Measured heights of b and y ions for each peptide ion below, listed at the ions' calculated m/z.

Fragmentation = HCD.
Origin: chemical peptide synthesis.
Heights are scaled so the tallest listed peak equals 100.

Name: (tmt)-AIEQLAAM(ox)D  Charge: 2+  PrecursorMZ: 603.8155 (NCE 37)
281.080 29.0 (y2)
301.207 10.0 (b1)
352.117 7.0 (y3)
414.291 15.0 (b2)
543.334 29.0 (b3)
671.393 100.0 (b4)
784.477 39.0 (b5)
855.514 29.0 (b6)
926.551 9.0 (b7)

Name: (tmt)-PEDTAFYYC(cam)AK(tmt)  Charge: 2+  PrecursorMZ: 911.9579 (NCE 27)
376.276 32.0 (y1)
447.313 18.0 (y2)
456.266 25.0 (b2)
571.292 100.0 (b3)
607.344 22.0 (y3)
672.340 14.0 (b4)
743.377 19.0 (b5)
770.407 19.0 (y4)
890.446 33.0 (b6)
933.470 15.0 (y5)
1053.509 11.0 (b7)
1080.539 9.0 (y6)
1151.576 5.0 (y7)
1216.572 5.0 (b8)
1252.623 24.0 (y8)
1367.650 3.0 (y9)
1376.603 2.0 (b9)

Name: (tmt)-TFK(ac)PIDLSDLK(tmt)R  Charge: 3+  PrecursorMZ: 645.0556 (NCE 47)
175.119 100.0 (y1)
323.234 55.0 (y3(2+))
324.700 7.0 (b3(2+))
331.218 61.0 (b1)
380.748 4.0 (y4(2+))
424.264 4.0 (y5(2+))
478.286 51.0 (b2)
480.806 46.0 (y6(2+))
532.377 4.0 (y2)
538.319 5.0 (y7(2+))
594.861 6.0 (y8(2+))
643.388 17.0 (y9(2+))
645.461 32.0 (y3)
648.392 88.0 (b3)
847.520 11.0 (y5)
858.529 5.0 (b5)
960.604 17.0 (y6)
973.556 12.0 (b6)
1075.631 10.0 (y7)
1188.715 6.0 (y8)
1285.768 21.0 (y9)

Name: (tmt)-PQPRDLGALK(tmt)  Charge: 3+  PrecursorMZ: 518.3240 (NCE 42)
245.184 3.0 (y2(2+))
327.223 3.0 (b1)
354.721 16.0 (b4(2+))
376.276 94.0 (y1)
412.235 58.0 (b5(2+))
455.282 100.0 (b2)
489.360 54.0 (y2)
497.288 11.0 (b7(2+))
532.806 15.0 (b8(2+))
549.845 23.0 (y8(2+))
560.397 22.0 (y3)
589.348 7.0 (b9(2+))
613.875 6.0 (y9(2+))
617.418 77.0 (y4)
730.502 22.0 (y5)
823.462 6.0 (b5)
845.529 14.0 (y6)
993.568 4.0 (b7)
1064.605 6.0 (b8)
1177.689 3.0 (b9)

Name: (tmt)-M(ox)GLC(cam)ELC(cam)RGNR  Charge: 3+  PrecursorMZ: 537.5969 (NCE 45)
175.119 100.0 (y1)
251.646 6.5 (y4(2+))
289.162 9.7 (y2)
331.661 5.4 (y5(2+))
346.183 57.0 (y3)
377.206 6.5 (b1)
388.203 37.6 (y6(2+))
434.227 24.7 (b2)
452.725 10.8 (y7(2+))
532.740 10.8 (y8(2+))
547.311 15.1 (b3)
589.282 9.7 (y9(2+))
617.793 59.1 (y10(2+))
633.304 1.1 (b8(2+))
662.315 4.3 (y5)
707.342 3.2 (b4)
775.399 3.2 (y6)
836.384 4.3 (b5)
1234.578 4.3 (y10)

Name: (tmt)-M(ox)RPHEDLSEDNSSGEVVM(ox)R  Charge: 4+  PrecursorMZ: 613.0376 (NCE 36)
175.119 35.0 (y1)
211.115 6.2 (y3(2+))
260.649 5.0 (y4(2+))
322.154 17.5 (y2)
337.834 5.0 (b6(3+))
421.223 56.2 (y3)
485.896 12.5 (b10(3+))
506.248 63.8 (b6(2+))
520.291 63.8 (y4)
552.921 12.5 (b12(3+))
562.790 36.3 (b7(2+))
606.306 32.5 (b8(2+))
649.334 26.2 (y5)
670.827 58.7 (b9(2+))
706.355 82.5 (y6)
719.828 8.8 (y13(2+))
728.340 100.0 (b10(2+))
785.362 66.3 (b11(2+))
793.387 41.3 (y7)
828.878 10.0 (b12(2+))
880.419 12.5 (y8)
965.426 8.8 (b15(2+))

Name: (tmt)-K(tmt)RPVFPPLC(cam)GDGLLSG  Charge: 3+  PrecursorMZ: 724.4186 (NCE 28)
163.071 24.0 (y2)
276.155 13.0 (y3)
470.329 1.0 (b4(2+))
543.863 6.0 (b5(2+))
592.389 3.0 (b6(2+))
697.458 16.0 (b8(2+))
777.473 9.0 (b9(2+))
805.984 4.0 (b10(2+))
863.497 18.0 (b11(2+))
892.008 91.0 (b12(2+))
948.550 100.0 (b13(2+))
1005.092 23.0 (b14(2+))
1085.530 1.0 (y11)

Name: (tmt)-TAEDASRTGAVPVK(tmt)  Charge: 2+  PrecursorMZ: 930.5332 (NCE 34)
331.218 9.0 (b1)
376.276 56.0 (y1)
402.255 6.0 (b2)
475.344 4.0 (y2)
531.298 8.0 (b3)
572.397 100.0 (y3)
595.304 3.0 (b10(2+))
607.875 88.0 (y10(2+))
644.838 10.0 (b11(2+))
646.325 36.0 (b4)
665.388 30.0 (y11(2+))
671.465 8.0 (y4)
693.365 6.0 (b12(2+))
717.362 6.0 (b5)
729.909 4.0 (y12(2+))
742.899 13.0 (b13(2+))
765.428 4.0 (y13(2+))
799.524 5.0 (y6)
900.572 15.0 (y7)
960.495 8.0 (b7)
1214.742 16.0 (y10)
1288.669 22.0 (b11)
1329.769 4.0 (y11)
1484.791 6.0 (b13)

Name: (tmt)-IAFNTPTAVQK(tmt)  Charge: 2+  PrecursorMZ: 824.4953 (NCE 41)
343.254 100.0 (b1)
376.276 54.0 (y1)
414.291 95.0 (b2)
504.334 54.0 (y2)
561.360 44.0 (b3)
603.403 26.0 (y3)
674.440 18.0 (y4)
675.403 64.0 (b4)
775.488 8.0 (y5)
776.450 27.0 (b5)
872.540 40.0 (y6)
973.588 7.0 (y7)
974.551 10.0 (b7)
1045.588 7.0 (b8)
1087.631 3.0 (y8)
1144.656 3.0 (b9)
1234.699 2.0 (y9)
1305.736 2.0 (y10)

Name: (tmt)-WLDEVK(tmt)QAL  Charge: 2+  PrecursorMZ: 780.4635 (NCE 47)
132.102 4.0 (y1)
416.250 96.0 (b1)
529.334 23.0 (b2)
615.368 5.0 (b6(2+))
644.361 100.0 (b3)
679.398 2.0 (b7(2+))
688.456 17.0 (y4)
773.403 57.0 (b4)
787.524 5.0 (y5)
872.472 14.0 (b5)
916.567 3.0 (y6)
1031.593 3.0 (y7)
1144.677 3.0 (y8)

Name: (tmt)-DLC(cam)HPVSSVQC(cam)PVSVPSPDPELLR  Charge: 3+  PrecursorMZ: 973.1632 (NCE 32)
175.119 8.8 (y1)
345.197 5.9 (b1)
378.189 14.7 (b4(2+))
401.287 5.9 (y3)
420.235 2.9 (y7(2+))
426.715 2.9 (b5(2+))
476.250 23.5 (b6(2+))
519.766 14.7 (b7(2+))
563.282 14.7 (b8(2+))
612.816 8.8 (b9(2+))
618.312 17.7 (b3)
627.382 100.0 (y5)
676.845 38.2 (b10(2+))
755.371 50.0 (b4)
756.860 32.3 (b11(2+))
805.387 5.9 (b12(2+))
839.462 11.8 (y7)
854.921 11.8 (b13(2+))
898.437 2.9 (b14(2+))
926.494 5.9 (y8)
951.492 14.7 (b6)
1023.547 97.1 (y9)
1038.524 2.9 (b7)
1122.615 11.8 (y10)
1125.556 5.9 (b8)
1209.647 20.6 (y11)
1224.624 5.9 (b9)
1308.716 5.9 (y12)
1352.683 11.8 (b10)
1405.769 26.5 (y13)
1512.714 5.9 (b11)
1565.799 5.9 (y14)

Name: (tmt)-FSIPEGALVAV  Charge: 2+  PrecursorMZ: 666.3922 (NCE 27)
189.123 12.5 (y2)
288.192 7.1 (y3)
401.276 1.8 (y4)
577.355 21.4 (b3)
803.450 3.6 (b5)
860.472 12.5 (b6)
931.509 100.0 (b7)
1044.593 50.0 (b8)
1143.661 7.1 (b9)

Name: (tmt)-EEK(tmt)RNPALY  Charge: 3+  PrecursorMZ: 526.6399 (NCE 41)
182.081 61.5 (y1)
295.165 30.8 (y2)
359.213 53.9 (b1)
423.260 100.0 (b3(2+))
463.255 15.4 (y4)
488.255 53.9 (b2)
501.311 30.8 (b4(2+))
545.832 38.5 (y7(2+))
558.332 23.1 (b5(2+))
606.859 61.5 (b6(2+))
610.353 23.1 (y8(2+))
642.377 38.5 (b7(2+))
733.399 15.4 (y6)